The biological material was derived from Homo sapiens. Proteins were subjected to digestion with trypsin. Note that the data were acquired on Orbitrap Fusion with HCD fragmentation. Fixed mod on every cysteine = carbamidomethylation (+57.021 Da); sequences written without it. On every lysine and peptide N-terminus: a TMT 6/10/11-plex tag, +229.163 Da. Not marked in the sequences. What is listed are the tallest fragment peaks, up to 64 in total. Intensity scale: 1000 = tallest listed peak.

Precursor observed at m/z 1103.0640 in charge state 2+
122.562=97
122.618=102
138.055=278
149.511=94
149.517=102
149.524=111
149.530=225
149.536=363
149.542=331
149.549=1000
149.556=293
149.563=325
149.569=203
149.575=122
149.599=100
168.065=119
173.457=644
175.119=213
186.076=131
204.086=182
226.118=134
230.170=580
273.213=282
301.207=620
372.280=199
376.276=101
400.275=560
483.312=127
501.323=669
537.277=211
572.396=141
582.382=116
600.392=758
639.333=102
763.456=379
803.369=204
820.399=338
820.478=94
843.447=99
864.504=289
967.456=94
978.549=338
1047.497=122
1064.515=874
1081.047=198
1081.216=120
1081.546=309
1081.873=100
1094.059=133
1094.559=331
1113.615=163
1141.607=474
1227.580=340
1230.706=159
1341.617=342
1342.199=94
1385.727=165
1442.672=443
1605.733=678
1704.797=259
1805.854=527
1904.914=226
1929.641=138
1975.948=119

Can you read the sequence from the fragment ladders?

Precursor (2+) at m/z 1103.0640: neutral mass 2204.113 Da.

y series, read from the C-terminus, starting from water plus a proton (19.018):
y1 175.119: +156.101 = R
y ion 537.277: +362.158 = a gap (residues unknown)
y ion 820.399: +283.122 = a gap that fits P + W (order open)
y ion 967.456: +147.057 = F
y ion 1064.515: +97.059 = P
y ion 1227.580: +163.065 = Y
y ion 1341.617: +114.037 = N
y ion 1442.672: +101.055 = T
y ion 1605.733: +163.061 = Y
y ion 1704.797: +99.064 = V
y ion 1805.854: +101.057 = T
y ion 1904.914: +99.060 = V
Taking the last y ion from MH+ leaves 300.21 = A with the terminal +229.16

Stepping through the b ions from the N-terminus, beginning from a proton (1.007):
b1 301.207: +300.200 = A with the terminal +229.16
b2 400.275: +99.068 = V
b3 501.323: +101.048 = T
b4 600.392: +99.069 = V
b5 763.456: +163.064 = Y
b6 864.504: +101.048 = T
b7 978.549: +114.045 = N
b8 1141.607: +163.058 = Y
b10 1385.727: +244.120 = a gap that fits F + P, or L/I + M (order open)

These singly charged ions give only part of the sequence: AVTVYTNYPF<283.122><362.158>R.

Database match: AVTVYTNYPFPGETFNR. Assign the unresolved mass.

PGE weighs 283.117, for the gap of 283.122.
TFN weighs 362.159, for the gap of 362.158.
Peptide mass: 2204.111 Da (calculated).

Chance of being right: 99%
Assignments: y1 (175.119); whole tag (230.170); a1 (273.213); b1 (301.207); a2 (372.280); b2 (400.275); b3-18 (483.312); b3 (501.323); y4 (537.277); a4 (572.396); b4-18 (582.382); b4 (600.392); b5 (763.456); y13^2 (803.369); y7 (820.399); b6 (864.504); y8 (967.456); b7 (978.549); y9-17 (1047.497); y9 (1064.515); precursor-18^2 (1094.059); precursor-18^2 M+1 (1094.559); a8 (1113.615); b8 (1141.607); y10 (1227.580); y11 (1341.617); b10 (1385.727); y12 (1442.672); y13 (1605.733); y14 (1704.797); y15 (1805.854); y16 (1904.914)